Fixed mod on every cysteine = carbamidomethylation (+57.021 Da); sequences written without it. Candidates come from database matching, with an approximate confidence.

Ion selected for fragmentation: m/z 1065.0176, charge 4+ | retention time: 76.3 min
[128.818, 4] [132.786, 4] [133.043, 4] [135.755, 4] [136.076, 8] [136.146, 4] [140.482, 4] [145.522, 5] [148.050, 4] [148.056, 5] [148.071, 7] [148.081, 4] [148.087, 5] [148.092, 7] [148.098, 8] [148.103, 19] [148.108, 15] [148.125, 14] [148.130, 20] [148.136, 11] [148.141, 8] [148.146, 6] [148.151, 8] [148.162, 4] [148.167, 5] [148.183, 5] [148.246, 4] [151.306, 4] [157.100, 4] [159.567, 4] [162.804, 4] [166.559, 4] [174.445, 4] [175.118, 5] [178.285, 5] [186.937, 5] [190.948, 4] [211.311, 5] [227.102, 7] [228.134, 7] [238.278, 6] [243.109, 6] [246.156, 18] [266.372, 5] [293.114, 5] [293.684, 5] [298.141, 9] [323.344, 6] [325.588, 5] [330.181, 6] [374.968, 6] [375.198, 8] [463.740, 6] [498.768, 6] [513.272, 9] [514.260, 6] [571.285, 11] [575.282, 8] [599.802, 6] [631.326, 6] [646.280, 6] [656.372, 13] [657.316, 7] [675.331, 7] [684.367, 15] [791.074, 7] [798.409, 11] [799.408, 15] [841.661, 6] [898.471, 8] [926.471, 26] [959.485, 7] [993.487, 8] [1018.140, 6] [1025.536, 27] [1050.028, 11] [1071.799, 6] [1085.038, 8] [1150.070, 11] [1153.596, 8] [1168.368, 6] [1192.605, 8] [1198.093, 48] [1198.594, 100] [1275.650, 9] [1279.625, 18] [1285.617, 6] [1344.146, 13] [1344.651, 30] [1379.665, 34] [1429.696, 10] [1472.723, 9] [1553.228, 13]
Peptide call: RIEDGINQVQCSVAEYPEAITYLLEQYDRVEAEEAR (confidence 0.99)
Precursor error: +1.9 ppm
Matched intensity: 52%
Neutral mass: 4256.041 Da
Annotated peaks: {"175.118": "y1", "246.156": "y2", "375.198": "y3", "575.282": "y5", "959.485": "y8", "1085.038": "y18^2+", "1198.093": "y20^2+", "1279.625": "y21^2+", "1344.146": "y22^2+", "1379.665": "y23^2+", "1472.723": "y25^2+", "514.260": "b4", "571.285": "b5", "684.367": "b6", "798.409": "b7", "926.471": "b8", "463.740": "b8^2+", "1025.536": "b9", "513.272": "b9^2+", "1153.596": "b10", "657.316": "b11^2+", "656.372": "a6", "898.471": "a8", "298.141": "int(PEA)", "675.331": "int(PEAITY)", "133.043": "Imm-C(cam)", "136.076": "Imm-Y", "1198.594": "y20^2+ iso1", "1344.651": "y22^2+ iso1"}

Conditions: The sample is from Escherichia coli. Sample conditions: run type: fraction series; strain: K12; material: cells; treatment: photo-leucine labelling and in-cell UV crosslinking; dose: 0.75 mM photo-leucine; time: 22 h growth; medium: M9 minimal medium with 0.2% glucose; extract: membrane fraction, crosslinked peptides enriched by SCX and SEC; fraction: SCX20_SEC6. The digesting enzyme was trypsin. Recorded on Orbitrap Fusion Lumos.